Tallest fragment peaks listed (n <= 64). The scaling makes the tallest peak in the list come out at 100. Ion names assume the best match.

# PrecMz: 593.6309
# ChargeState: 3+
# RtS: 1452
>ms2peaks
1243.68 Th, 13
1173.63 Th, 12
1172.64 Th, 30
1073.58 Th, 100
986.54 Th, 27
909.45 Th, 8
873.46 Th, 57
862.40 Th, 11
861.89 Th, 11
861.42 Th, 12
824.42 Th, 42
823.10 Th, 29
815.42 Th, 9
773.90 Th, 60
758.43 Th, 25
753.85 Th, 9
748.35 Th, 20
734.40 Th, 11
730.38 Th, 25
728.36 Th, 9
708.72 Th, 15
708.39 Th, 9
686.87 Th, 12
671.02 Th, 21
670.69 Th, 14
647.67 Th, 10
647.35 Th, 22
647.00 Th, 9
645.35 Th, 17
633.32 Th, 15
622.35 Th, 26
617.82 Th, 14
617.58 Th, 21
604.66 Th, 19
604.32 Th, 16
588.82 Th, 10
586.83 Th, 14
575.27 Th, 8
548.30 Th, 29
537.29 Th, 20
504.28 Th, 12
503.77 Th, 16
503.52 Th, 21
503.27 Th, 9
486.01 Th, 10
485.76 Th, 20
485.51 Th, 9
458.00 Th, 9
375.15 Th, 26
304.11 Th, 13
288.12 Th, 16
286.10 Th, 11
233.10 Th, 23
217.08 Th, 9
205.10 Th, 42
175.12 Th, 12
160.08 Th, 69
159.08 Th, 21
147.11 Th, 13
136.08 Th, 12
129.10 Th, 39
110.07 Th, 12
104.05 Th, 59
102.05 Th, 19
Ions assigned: 102.05 -> imm E; 104.05 -> imm M; 129.10 -> y1-H2O; 147.11 -> y1; 205.10 -> a2; 217.08 -> internal SE; 233.10 -> b2; 286.10 -> internal SSE-H2O; 288.12 -> internal SEA; 304.11 -> internal SSE; 375.15 -> internal SSEA; 537.29 -> y9++; 586.83 -> y10++; 622.35 -> y11++; 645.35 -> y5; 686.87 -> y12++; 730.38 -> y13++; 758.43 -> y6; 773.90 -> y14++; 815.42 -> y15-H2O++; 824.42 -> y15++; 873.46 -> y7; 986.54 -> y8; 1073.58 -> y9; 1172.64 -> y10; 1243.68 -> y11
Best hit: MTSSEAVSIDLNRPMK, 0.99
Mods: none; Formula: C73H127N21O26S2; Calculated mass: 1777.8703 Da; Mass error: +0.3 ppm; Explained intensity: 56%; Backbone bonds with an ion: 12 of 15; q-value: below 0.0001; Source protein: Fumarate hydratase class I (Amuc_2144, B2UPS4); Position in protein: 352-367; Measured neutral mass: 1777.871 Da

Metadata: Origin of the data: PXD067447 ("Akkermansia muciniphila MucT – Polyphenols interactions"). This one is from Akkermansia muciniphila ATCC BAA-835. Digested with trypsin. Precursors were fragmented using HCD; instrument: Orbitrap Exploris 480.